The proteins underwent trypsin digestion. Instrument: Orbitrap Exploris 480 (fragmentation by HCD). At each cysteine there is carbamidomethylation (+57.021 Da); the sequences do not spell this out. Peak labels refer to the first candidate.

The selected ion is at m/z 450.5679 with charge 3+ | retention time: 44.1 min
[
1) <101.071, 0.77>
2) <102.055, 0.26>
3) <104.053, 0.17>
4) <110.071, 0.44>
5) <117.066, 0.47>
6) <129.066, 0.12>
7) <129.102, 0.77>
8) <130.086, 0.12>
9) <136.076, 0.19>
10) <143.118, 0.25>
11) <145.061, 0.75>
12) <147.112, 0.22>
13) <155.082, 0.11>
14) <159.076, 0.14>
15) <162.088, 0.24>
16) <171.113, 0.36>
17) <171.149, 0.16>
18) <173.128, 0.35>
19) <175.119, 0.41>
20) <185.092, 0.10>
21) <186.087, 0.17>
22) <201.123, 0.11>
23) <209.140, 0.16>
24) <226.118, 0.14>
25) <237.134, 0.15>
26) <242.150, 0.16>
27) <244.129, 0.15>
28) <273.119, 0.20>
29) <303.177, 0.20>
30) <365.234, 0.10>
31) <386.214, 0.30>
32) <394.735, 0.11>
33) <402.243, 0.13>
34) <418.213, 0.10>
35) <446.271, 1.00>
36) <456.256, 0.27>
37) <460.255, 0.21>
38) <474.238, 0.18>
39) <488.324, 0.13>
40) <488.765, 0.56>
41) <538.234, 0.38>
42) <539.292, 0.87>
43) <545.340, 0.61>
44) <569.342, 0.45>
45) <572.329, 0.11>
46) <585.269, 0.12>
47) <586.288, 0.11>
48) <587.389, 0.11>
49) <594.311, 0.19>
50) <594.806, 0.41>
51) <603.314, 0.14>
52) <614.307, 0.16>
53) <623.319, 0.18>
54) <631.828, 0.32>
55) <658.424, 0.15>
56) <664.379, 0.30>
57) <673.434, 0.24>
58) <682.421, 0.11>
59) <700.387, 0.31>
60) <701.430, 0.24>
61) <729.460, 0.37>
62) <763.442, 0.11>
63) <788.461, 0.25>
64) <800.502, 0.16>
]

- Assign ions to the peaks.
  175.119,y1
446.271,y4
545.340,y5
673.434,y6
788.461,y7
394.735,y7^2
460.255,y8^2
488.765,y9^2
539.292,y10^2
603.314,y11^2
631.828,y12^2
145.061,b2
273.119,b3
594.311,y11-H2O^2
594.806,y11-NH3^2
623.319,y12-NH3^2
117.066,a2
159.076,int TG
186.087,int GQ
244.129,int DK
474.238,int MDKV
101.071,immonium Q
104.053,immonium M

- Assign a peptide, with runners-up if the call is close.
  SGQTGMDKVGTLR, 0.99

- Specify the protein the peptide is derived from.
  Solute-binding component of ABC transporter (RL3617, Q1MD71, Rhizobium johnstonii), residues 194 to 206; the same sequence is also encoded elsewhere (other genes: 6).